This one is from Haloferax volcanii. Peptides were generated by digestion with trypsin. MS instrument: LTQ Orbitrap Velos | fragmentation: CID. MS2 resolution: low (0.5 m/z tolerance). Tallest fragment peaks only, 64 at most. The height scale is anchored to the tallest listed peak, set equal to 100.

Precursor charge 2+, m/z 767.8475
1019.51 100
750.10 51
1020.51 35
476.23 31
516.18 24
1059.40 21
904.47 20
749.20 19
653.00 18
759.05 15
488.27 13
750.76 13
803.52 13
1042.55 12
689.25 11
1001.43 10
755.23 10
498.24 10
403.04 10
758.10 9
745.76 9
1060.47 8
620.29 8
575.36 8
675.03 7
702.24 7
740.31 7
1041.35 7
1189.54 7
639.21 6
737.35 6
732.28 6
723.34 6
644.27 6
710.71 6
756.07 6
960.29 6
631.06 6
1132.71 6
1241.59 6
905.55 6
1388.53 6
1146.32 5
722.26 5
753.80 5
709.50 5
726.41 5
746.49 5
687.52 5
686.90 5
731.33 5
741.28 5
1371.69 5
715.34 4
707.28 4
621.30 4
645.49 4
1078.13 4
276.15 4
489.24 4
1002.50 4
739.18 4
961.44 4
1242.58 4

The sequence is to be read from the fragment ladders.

The precursor sits at m/z 767.8475 with charge 2+, so the neutral mass is 1533.680 Da.

The y series is read from the C-terminus and starts from water plus a proton (19.018):
y2 276.15: +257.13 = a gap, perhaps A + W, or E + K/Q, or R + T
y4 476.23: +200.08 = a gap, perhaps A + E, or C + P, or L/I + S, or T + V
y5 575.36: +99.13 = V
y6 689.25: +113.89 = N
y7 803.52: +114.27 = N
y8 904.47: +100.95 = T
y9 1019.51: +115.04 = D
y10 1132.71: +113.20 = L/I
y11 1189.54: +56.83 = G
From the final y ion to the whole peptide (MH+): 345.15 = an unresolved gap

With a proton (1.007) as the starting point, the b ladder from the N-terminus reads:
b 403.04: +402.03 = an unresolved gap
b 516.18: +113.14 = L/I
b 732.28: +216.10 = a gap, perhaps C + L/I, or D + T, or E + S
b 960.29: +228.01 = a gap, perhaps D + L/I, or E + V, or M + P, or N + N
b 1059.40: +99.11 = V
b 1146.32: +86.92 = S
b 1388.53: +242.21 = a gap, perhaps E + L/I, or K/Q + N
From the final b ion to the full peptide (MH+, water subtracted): 128.15 = K/Q

Across the two ladders, b 1146.32 to the complement of y 276.15: 113.23 = L/I
Across the two ladders, b 1388.53 to the complement of y 276.15: 128.99 = E

The steps fix {345.15}GLDTNNVSLE(K/Q), where a mass stands for residues that they leave open. L stands for leucine or isoleucine, which have the same mass.

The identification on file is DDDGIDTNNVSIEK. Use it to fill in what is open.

345.15 Da is DDD, whose residues add up to 345.081.
Calculated mass 1533.679 Da; observed 1533.680 Da.

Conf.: 99%
Labelled peaks:
y2	276.15
y4	476.23
y5	575.36
y6	689.25
y7	803.52
y8	904.47
y9	1019.51
y10	1132.71
y11	1189.54
y12 2+	653.00
b4	403.04
b5	516.18
b7	732.28
b9	960.29
b10	1059.40
b11	1146.32
b13	1388.53
y9-H2O	1001.43
b5-H2O	498.24
b10-H2O	1041.35
b12-H2O	1241.59
b13-NH3	1371.69
a5	488.27
parent-H2O 2+	759.05
y8 isotope	905.55
b9 isotope	961.44
y9 isotope	1020.51
b10 isotope	1060.47